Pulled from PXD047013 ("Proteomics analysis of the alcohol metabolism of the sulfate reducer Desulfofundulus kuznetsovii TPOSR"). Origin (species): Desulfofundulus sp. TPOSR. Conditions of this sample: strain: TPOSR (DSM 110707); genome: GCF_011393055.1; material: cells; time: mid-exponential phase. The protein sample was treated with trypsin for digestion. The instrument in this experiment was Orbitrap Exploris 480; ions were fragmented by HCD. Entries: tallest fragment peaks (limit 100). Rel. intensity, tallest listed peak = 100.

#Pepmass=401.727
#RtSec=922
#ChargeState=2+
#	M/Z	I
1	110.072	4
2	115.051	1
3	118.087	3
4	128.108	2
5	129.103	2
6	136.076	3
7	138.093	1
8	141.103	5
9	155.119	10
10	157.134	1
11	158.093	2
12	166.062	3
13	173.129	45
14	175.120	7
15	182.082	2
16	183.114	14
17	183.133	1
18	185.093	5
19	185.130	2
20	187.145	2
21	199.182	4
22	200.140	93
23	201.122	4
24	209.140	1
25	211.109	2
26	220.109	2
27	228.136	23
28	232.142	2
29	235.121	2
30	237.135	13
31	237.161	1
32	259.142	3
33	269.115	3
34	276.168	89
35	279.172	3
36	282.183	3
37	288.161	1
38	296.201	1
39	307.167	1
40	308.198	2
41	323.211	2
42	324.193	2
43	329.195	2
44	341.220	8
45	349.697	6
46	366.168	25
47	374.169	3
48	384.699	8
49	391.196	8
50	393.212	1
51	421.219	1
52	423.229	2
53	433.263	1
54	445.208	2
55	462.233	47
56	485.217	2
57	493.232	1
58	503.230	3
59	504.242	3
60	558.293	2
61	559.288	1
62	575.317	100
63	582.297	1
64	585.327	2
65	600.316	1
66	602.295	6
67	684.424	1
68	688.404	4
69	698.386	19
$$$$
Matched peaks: 175.120 is y1 | 276.168 is y2 | 391.196 is y3 | 462.233 is y4 | 575.317 is y5 | 288.161 is y5^2 | 688.404 is y6 | 228.136 is b2 | 341.220 is b3 | 158.093 is y1-NH3 | 259.142 is y2-NH3 | 374.169 is y3-NH3 | 445.208 is y4-NH3 | 558.293 is y5-NH3 | 211.109 is b2-NH3 | 323.211 is b3-H2O | 324.193 is b3-NH3 | 200.140 is a2 | 393.212 is precursor-NH3^2 | 157.134 is internal LA-CO | 185.130 is internal LA
Hits:
- NLLADTR: confident
Elemental formula: C33H59N11O12
Monoisotopic mass: 801.4345 Da
Matched intensity: 63%
Bond coverage: 6 of 6
Peptide ends: one end was not made by the enzyme
Stretches of unproven order: none